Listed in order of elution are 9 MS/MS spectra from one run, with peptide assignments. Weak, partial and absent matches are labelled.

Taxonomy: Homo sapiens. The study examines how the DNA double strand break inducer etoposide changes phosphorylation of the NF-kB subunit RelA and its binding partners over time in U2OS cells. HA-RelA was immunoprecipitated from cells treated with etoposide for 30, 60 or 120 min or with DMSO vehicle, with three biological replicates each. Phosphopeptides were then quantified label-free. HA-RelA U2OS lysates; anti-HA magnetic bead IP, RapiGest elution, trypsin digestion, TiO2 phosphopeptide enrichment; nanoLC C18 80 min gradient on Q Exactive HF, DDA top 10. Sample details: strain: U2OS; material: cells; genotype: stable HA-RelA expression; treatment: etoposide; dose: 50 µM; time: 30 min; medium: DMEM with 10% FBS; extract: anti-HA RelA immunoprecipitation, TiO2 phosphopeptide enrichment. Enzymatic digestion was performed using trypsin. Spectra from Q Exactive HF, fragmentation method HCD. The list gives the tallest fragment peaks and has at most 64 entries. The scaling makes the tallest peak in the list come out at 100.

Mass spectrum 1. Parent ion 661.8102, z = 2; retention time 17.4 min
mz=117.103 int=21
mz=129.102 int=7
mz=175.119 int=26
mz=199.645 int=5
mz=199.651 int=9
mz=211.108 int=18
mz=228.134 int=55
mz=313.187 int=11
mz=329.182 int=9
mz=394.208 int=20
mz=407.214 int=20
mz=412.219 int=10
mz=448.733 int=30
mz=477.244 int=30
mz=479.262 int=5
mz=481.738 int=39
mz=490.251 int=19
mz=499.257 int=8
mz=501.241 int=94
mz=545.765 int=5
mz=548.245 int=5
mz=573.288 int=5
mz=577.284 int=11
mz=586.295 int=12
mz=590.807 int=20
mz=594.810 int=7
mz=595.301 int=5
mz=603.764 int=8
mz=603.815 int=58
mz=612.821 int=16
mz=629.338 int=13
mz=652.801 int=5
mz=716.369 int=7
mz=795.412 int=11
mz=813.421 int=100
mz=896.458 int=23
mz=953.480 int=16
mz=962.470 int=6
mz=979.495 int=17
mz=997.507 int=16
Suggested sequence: VQTT(ph)PSKPGGDR
Match confidence: 0.99
Also possible: none
What each peak is: 175.119 = y1 | 501.241 = y5 | 629.338 = y6 | 716.369 = y7 | 813.421 = y8 | 407.214 = y8²⁺ | 548.245 = y10²⁺ | 228.134 = b2 | 329.182 = b3 | 795.412 = y8-H2O | 896.458 = y9-H3PO4 | 448.733 = y9-H3PO4²⁺ | 997.507 = y10-H3PO4 | 499.257 = y10-H3PO4²⁺ | 603.764 = y11-NH3²⁺ | 211.108 = b2-NH3 | 412.219 = b4-H3PO4 | 612.821 = precursor-H3PO4²⁺ | 652.801 = precursor-H2O²⁺ | 313.187 = int(PSK)

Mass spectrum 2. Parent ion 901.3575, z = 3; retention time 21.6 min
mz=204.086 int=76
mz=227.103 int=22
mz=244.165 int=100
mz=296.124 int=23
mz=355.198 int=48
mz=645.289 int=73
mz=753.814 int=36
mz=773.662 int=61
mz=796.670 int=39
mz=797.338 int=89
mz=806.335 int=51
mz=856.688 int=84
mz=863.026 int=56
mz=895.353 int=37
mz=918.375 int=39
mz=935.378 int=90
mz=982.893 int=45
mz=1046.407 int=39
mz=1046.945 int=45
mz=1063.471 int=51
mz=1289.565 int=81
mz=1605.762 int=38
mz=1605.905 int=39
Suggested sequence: ESS(ph)PEKEAEEGC(cam)PEKESEEGC(cam)PK
Match confidence: 0.70
Also possible: ES(ph)SPEKEAEEGC(cam)PEKESEEGC(cam)PK - 0.20
Same sequence; the site is what is uncertain.
What each peak is (best match): 244.165 = y2 | 806.335 = y7 | 935.378 = y8 | 1063.471 = y9 | 1289.565 = y11 | 645.289 = y11²⁺ | 753.814 = y13²⁺ | 918.375 = y16²⁺ | 982.893 = y17²⁺ | 1046.945 = y18²⁺ | 773.662 = y20³⁺ | 895.353 = precursor-H2O³⁺ | 227.103 = int(PE) | 355.198 = int(PEK)

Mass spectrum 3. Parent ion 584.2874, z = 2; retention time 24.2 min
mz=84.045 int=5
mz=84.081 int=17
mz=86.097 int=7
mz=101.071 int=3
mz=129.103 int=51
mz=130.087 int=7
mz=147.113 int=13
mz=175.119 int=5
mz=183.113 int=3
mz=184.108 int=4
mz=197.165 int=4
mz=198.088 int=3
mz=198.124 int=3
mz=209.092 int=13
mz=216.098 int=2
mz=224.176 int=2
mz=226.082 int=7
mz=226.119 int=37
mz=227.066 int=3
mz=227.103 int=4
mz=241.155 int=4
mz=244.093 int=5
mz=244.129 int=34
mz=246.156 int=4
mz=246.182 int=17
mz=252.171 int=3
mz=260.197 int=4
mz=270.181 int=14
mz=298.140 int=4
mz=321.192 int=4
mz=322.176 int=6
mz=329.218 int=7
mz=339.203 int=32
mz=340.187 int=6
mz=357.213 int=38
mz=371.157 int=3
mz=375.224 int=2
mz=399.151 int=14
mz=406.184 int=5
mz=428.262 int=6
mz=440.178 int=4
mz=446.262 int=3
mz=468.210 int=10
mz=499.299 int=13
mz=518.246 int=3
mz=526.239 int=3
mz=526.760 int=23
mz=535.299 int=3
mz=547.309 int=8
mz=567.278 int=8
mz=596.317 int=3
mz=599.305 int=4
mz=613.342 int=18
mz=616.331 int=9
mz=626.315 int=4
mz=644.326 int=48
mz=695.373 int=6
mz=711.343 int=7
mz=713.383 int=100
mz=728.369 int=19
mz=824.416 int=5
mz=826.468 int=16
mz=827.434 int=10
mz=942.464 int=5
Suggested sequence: DKLPS(ph)TAEVK
Match confidence: 0.98
Also possible: none
What each peak is: 147.113 = y1 | 246.182 = y2 | 375.224 = y3 | 446.262 = y4 | 547.309 = y5 | 406.184 = y7²⁺ | 244.129 = b2 | 357.213 = b3 | 129.103 = y1-H2O | 130.087 = y1-NH3 | 616.331 = y6-H3PO4 | 713.383 = y7-H3PO4 | 826.468 = y8-H3PO4 | 226.119 = b2-H2O | 227.103 = b2-NH3 | 339.203 = b3-H2O | 340.187 = b3-NH3 | 695.373 = b7-H3PO4 | 824.416 = b8-H3PO4 | 329.218 = a3 | 535.299 = precursor-H3PO4²⁺ | 84.045 = imm E-H2O | 84.081 = imm K-NH3 | 86.097 = imm L/I

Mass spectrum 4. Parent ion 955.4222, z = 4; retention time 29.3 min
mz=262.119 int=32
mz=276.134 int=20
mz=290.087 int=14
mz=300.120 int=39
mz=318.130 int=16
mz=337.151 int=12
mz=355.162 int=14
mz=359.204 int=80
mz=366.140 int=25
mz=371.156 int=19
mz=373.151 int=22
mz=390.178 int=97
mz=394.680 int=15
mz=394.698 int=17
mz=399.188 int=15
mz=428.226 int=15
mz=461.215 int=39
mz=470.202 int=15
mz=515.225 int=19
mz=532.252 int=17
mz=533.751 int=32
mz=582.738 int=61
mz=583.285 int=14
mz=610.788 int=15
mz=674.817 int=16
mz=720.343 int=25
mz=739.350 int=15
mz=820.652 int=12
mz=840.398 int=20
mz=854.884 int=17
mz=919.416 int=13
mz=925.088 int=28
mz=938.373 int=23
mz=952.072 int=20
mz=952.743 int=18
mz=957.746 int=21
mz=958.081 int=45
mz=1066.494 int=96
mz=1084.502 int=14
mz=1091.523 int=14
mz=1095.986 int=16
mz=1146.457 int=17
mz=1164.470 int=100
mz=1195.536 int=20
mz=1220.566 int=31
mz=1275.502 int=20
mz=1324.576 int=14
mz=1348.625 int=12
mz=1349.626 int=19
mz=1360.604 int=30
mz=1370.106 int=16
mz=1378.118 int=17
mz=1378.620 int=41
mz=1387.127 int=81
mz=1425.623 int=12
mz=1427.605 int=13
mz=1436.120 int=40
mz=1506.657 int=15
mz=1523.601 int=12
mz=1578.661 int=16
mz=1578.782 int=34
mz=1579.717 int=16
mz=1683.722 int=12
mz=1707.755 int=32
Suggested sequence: NFQAATESVPNSGNIHNGSLEQTEEPETSSHS(ph)PSR
Match confidence: 0.55
Also possible: NFQAATESVPNSGNIHNGSLEQTEEPETSS(ph)HSPSR - 0.20; NFQAATESVPNSGNIHNGSLEQTEEPETS(ph)SHSPSR - 0.15
Same sequence; the site is what is uncertain.
What each peak is (best match): 359.204 = y3 | 938.373 = y8 | 1164.470 = y10 | 582.738 = y10²⁺ | 1523.601 = y13 | 1436.120 = y26²⁺ | 957.746 = y26³⁺ | 262.119 = b2 | 390.178 = b3 | 461.215 = b4 | 532.252 = b5 | 1084.502 = b21²⁺ | 428.226 = y4-H3PO4 | 739.350 = y7-H3PO4 | 840.398 = y8-H3PO4 | 1066.494 = y10-H3PO4 | 1146.457 = y10-H2O | 533.751 = y10-H3PO4²⁺ | 1195.536 = y11-H3PO4 | 1275.502 = y11-H2O | 1324.576 = y12-H3PO4 | 1425.623 = y13-H3PO4 | 1095.986 = y20-H3PO4²⁺ | 1387.127 = y26-H3PO4²⁺ | 1427.605 = y26-NH3²⁺ | 373.151 = b3-NH3 | 515.225 = b5-NH3 | 276.134 = int(FQ) | 300.120 = int(TES-H2O) | 318.130 = int(TES) | 470.202 = int(PNSGN) | 583.285 = int(PNSGNI) | 958.081 = y26³⁺ iso1

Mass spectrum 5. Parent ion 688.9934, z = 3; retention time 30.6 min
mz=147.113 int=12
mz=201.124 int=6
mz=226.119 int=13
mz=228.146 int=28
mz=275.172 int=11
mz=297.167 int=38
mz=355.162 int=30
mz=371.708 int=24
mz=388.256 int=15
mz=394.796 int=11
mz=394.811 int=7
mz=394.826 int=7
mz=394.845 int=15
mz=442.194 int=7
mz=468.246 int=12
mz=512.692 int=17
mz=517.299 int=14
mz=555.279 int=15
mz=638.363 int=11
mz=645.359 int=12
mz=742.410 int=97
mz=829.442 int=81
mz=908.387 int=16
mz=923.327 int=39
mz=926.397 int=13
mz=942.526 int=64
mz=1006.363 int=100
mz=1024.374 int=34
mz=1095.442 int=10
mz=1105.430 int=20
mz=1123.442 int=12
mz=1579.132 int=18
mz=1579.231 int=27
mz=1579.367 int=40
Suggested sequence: RAS(ph)PNSDDTVLSPQELQK
Match confidence: 0.90
Also possible: RASPNS(ph)DDTVLSPQELQK - 0.05
Same sequence; the site is what is uncertain.
What each peak is (best match): 147.113 = y1 | 275.172 = y2 | 388.256 = y3 | 517.299 = y4 | 645.359 = y5 | 742.410 = y6 | 371.708 = y6²⁺ | 829.442 = y7 | 942.526 = y8 | 228.146 = b2 | 923.327 = b8 | 1024.374 = b9 | 512.692 = b9²⁺ | 1123.442 = b10 | 297.167 = b3-H3PO4 | 926.397 = b9-H3PO4 | 1006.363 = b9-H2O | 1105.430 = b10-H2O | 1095.442 = a10 | 201.124 = int(TV) | 226.119 = int(PQ) | 355.162 = int(PQE) | 442.194 = int(SPQE) | 468.246 = int(PQEL)

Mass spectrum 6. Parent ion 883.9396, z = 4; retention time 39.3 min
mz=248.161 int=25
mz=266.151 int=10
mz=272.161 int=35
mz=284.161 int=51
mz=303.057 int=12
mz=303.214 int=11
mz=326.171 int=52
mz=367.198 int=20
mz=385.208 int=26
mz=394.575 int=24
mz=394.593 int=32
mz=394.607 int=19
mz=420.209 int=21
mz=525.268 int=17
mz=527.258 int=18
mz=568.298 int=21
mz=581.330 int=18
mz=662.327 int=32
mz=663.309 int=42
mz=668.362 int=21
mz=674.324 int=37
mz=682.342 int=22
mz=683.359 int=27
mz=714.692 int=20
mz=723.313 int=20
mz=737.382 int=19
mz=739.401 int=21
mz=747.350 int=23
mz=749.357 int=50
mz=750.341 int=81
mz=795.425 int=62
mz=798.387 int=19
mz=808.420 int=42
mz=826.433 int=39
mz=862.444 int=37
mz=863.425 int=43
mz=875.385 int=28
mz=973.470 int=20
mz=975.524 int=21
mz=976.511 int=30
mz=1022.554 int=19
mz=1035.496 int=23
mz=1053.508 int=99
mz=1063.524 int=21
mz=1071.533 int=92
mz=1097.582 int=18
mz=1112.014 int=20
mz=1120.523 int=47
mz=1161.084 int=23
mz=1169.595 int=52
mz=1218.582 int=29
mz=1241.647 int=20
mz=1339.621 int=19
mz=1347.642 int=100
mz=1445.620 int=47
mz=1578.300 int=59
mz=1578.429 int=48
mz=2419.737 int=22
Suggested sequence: SALPVSPSISSAPVPVEIENLPQS(ph)PGTDQHDRK
Match confidence: 0.90
Also possible: none
What each peak is: 303.214 = y2 | 683.359 = y5 | 798.387 = y6 | 1053.508 = y9 | 527.258 = y9²⁺ | 1445.620 = y12 | 723.313 = y12²⁺ | 1120.523 = y19²⁺ | 747.350 = y19³⁺ | 1218.582 = y21²⁺ | 272.161 = b3 | 739.401 = b8 | 1097.582 = b12 | 1035.496 = y9-H2O | 1347.642 = y12-H3PO4 | 674.324 = y12-H3PO4²⁺ | 973.470 = y17-H3PO4²⁺ | 1071.533 = y19-H3PO4²⁺ | 1112.014 = y19-NH3²⁺ | 1169.595 = y21-H3PO4²⁺ | 266.151 = int(PVS-H2O) | 284.161 = int(PVS) | 326.171 = int(PVE) | 385.208 = int(SPSI) | 568.298 = int(PVEIE) | 581.330 = int(PVSPSI) | 682.342 = int(PVEIEN)

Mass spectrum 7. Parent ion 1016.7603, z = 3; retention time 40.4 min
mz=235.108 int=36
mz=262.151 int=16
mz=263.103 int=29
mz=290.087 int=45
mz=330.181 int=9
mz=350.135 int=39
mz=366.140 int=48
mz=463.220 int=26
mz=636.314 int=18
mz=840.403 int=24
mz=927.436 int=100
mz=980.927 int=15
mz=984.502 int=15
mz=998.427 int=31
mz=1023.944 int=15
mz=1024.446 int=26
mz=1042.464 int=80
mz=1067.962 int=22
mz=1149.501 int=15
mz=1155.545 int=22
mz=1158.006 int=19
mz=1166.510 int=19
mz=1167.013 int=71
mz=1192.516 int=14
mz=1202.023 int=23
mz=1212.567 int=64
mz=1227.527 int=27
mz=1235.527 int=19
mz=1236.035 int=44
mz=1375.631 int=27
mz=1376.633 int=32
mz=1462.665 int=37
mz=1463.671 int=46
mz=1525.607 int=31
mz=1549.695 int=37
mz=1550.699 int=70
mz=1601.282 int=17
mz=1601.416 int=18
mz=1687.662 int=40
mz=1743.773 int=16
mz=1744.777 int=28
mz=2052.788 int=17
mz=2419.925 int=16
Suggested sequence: LSFDSS(ph)PTSSTDGHSSYGLDSGFC(cam)TISR
Match confidence: 0.85
Also possible: LSFDS(ph)SPTSSTDGHSSYGLDSGFC(cam)TISR - 0.10
Same sequence; the site is what is uncertain.
What each peak is (best match): 262.151 = y2 | 636.314 = y5 | 840.403 = y7 | 927.436 = y8 | 1042.464 = y9 | 1155.545 = y10 | 1212.567 = y11 | 1375.631 = y12 | 1462.665 = y13 | 1549.695 = y14 | 1743.773 = y16 | 1023.944 = y19²⁺ | 1166.510 = y22²⁺ | 463.220 = b4 | 1024.446 = y9-H2O | 330.181 = b3-H2O | 235.108 = int(SF) | 263.103 = int(FD) | 350.135 = int(SFD) | 1376.633 = y12 iso1 | 1463.671 = y13 iso1 | 1744.777 = y16 iso1

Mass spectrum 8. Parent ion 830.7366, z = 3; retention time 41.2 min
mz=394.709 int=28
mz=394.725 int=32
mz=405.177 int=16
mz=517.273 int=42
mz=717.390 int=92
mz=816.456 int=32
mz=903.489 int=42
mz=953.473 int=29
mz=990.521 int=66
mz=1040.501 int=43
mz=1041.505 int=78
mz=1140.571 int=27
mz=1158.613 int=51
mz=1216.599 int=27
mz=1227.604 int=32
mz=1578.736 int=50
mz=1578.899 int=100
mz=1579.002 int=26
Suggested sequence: APPPLSFSSS(ph)PPSPASSVSLNQGAK
Match confidence: 0.30
Also possible: APPPLSFSSSPPS(ph)PASSVSLNQGAK - 0.25; APPPLSFSS(ph)SPPSPASSVSLNQGAK - 0.10; APPPLS(ph)FSSSPPSPASSVSLNQGAK - 0.10
Same sequence; the site is what is uncertain.
What each peak is (best match): 517.273 = y5 | 717.390 = y7 | 816.456 = y8 | 903.489 = y9 | 990.521 = y10 | 1158.613 = y12 | 953.473 = b10-H3PO4

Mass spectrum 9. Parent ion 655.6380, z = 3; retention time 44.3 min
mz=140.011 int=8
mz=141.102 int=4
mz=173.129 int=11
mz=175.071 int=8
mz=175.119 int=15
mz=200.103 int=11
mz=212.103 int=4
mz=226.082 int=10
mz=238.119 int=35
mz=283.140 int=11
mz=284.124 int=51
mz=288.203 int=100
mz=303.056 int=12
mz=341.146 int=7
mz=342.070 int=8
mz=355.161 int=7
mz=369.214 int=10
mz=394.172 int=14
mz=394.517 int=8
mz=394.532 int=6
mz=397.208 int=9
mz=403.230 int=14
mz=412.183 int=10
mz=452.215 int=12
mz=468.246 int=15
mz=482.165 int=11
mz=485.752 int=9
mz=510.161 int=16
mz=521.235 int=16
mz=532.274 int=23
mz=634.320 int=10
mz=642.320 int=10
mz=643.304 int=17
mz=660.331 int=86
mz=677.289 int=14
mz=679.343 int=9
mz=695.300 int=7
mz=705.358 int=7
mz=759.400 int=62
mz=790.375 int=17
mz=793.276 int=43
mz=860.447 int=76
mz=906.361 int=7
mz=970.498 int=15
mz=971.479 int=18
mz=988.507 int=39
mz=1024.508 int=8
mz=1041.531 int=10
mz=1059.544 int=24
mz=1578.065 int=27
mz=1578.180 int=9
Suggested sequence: SSS(ph)PAPADIAQTVQEDLR
Match confidence: 0.95
Also possible: none
What each peak is: 175.119 = y1 | 288.203 = y2 | 403.230 = y3 | 532.274 = y4 | 660.331 = y5 | 759.400 = y6 | 860.447 = y7 | 988.507 = y8 | 1059.544 = y9 | 175.071 = b2 | 342.070 = b3 | 510.161 = b5 | 793.276 = b8 | 906.361 = b9 | 642.320 = y5-H2O | 643.304 = y5-NH3 | 970.498 = y8-H2O | 971.479 = y8-NH3 | 485.752 = y8-H2O²⁺ | 1041.531 = y9-H2O | 341.146 = b4-H3PO4 | 412.183 = b5-H3PO4 | 695.300 = b8-H3PO4 | 482.165 = a5 | 200.103 = int(AQ) | 284.124 = int(PAD) | 355.161 = int(APAD) | 397.208 = int(PADI) | 452.215 = int(PAPAD) | 468.246 = int(PADIA)